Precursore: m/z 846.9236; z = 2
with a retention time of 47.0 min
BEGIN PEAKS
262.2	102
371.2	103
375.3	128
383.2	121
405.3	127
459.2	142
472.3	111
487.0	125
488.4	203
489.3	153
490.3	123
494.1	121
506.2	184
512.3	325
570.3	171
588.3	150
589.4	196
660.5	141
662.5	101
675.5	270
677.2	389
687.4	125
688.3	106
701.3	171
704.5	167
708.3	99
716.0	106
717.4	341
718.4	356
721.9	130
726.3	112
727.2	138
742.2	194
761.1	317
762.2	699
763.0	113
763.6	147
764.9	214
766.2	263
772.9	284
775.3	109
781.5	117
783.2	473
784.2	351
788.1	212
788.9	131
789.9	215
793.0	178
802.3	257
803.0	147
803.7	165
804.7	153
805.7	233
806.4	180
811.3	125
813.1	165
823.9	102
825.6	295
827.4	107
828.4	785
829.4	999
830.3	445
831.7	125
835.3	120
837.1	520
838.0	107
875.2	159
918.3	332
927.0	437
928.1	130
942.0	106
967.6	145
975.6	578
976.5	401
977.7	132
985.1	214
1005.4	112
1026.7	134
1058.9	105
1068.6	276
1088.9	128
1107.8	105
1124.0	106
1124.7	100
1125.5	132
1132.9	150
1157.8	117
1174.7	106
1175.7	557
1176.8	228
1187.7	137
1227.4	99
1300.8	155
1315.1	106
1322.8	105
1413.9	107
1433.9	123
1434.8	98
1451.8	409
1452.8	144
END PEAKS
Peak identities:
- y2, 262.2
- y3, 375.3
- y5, 589.4
- y6, 660.5
- y7, 717.4
- y9, 975.6
- y11, 1175.7
- y12, 1322.8
- y13, 1451.8
- b3, 371.2
- b6, 718.4
- b5-NH3, 588.3
- b11-H2O, 1187.7
- y4 or y9++, 488.4
- y11 M+1, 1176.8
- y13 M+1, 1452.8
Top candidate: LQEM[Oxidation]SLEEGATLLDK
Match confidence: firm
Mods: oxidation on M4
Chemical formula: C71H121N17O28S
Calculated monoisotopic mass: 1691.8288 Da
Error: +2.3 ppm
Share of listed intensity explained: 19%
Cleavages seen: 9 of 14
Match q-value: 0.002

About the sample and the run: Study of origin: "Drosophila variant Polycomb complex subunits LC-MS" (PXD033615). Experimental condition: organism: Drosophila melanogaster; material: embryo nuclear extract; time: 12 to 24 h embryos; treatment: bait Pcl; genotype: BioTAP-tagged transgenic line; method: BioTAP-XL affinity purification. Digest: trypsin. Fragmented by CID. Fragment masses are of low resolution, good to about 0.5 m/z.